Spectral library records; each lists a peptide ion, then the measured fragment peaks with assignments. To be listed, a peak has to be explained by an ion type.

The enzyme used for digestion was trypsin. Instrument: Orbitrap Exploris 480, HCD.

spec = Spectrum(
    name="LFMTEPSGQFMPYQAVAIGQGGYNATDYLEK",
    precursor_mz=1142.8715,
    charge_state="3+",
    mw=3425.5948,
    peaks=[(120.081, 280, "F immonium"), (129.102, 136, "y1-H2O"), (136.076, 323, "Y immonium"), (147.113, 225, "y1"), (171.113, 108, "internal-AV"), (233.127, 228, "internal-PY-CO"), (233.163, 246, "a2"), (258.144, 147, "y2-H2O"), (261.122, 240, "internal-PY"), (261.158, 448, "b2"), (276.158, 169, "y2"), (299.172, 119, "internal-QAV"), (389.183, 808, "internal-PYQ"), (389.238, 151, "y3"), (460.218, 427, "internal-PYQA"), (475.233, 155, "b4-H2O"), (493.247, 114, "b4"), (517.241, 151, "internal-PSGQF"), (552.303, 281, "y4"), (559.292, 159, "internal-PYQAV"), (594.298, 109, "a5"), (604.279, 241, "b5-H2O"), (622.290, 280, "b5"), (648.280, 384, "internal-PSGQFM"), (667.330, 213, "y5"), (768.379, 269, "y6"), (839.415, 232, "y7"), (953.460, 314, "y8"), (991.454, 142, "b9"), (1116.533, 155, "y9"), (1120.515, 105, "b10-H2O"), (1173.543, 300, "y10"), (1230.565, 761, "y11"), (1269.564, 685, "b11"), (1341.605, 158, "y12-NH3"), (1358.629, 152, "y12"), (1398.626, 155, "y13-NH3"), (1415.647, 999, "y13"), (1528.731, 302, "y14"), (1599.769, 348, "y15")]
)
Chance of being right: 99%

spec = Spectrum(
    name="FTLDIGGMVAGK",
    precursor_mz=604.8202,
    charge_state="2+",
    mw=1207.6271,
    peaks=[(120.081, 999, "F immonium"), (129.102, 249, "y1-H2O"), (147.113, 214, "y1"), (204.135, 165, "y2"), (221.129, 393, "a2"), (231.115, 241, "b2-H2O"), (249.124, 270, "b2"), (275.172, 180, "y3"), (330.167, 81, "internal-TLD"), (374.242, 89, "y4"), (477.237, 74, "b4"), (562.304, 72, "y6"), (619.321, 378, "y7"), (732.408, 168, "y8"), (847.440, 363, "y9"), (960.523, 260, "y10")]
)
Chance of being right: 99%

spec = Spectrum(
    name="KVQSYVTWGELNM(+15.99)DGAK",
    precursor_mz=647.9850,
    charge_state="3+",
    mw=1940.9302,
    peaks=[(129.102, 372, "y1-H2O"), (130.086, 115, "y1-NH3"), (136.076, 252, "Y immonium"), (147.113, 228, "y1"), (159.092, 999, "W immonium"), (201.124, 216, "y2-NH3"), (275.172, 135, "y3"), (390.199, 90, "y4"), (537.233, 97, "y5"), (587.277, 168, "y6-CH4SO"), (606.325, 150, "b5"), (651.277, 311, "y6"), (700.366, 116, "y7-CH4SO"), (705.395, 212, "b6"), (764.359, 225, "y7"), (788.432, 185, "b7-H2O"), (806.442, 246, "b7"), (829.403, 78, "y8-CH4SO"), (886.427, 279, "y9-CH4SO"), (893.406, 118, "y8"), (950.424, 438, "y9"), (1136.502, 77, "y10")]
)
Chance of being right: 99%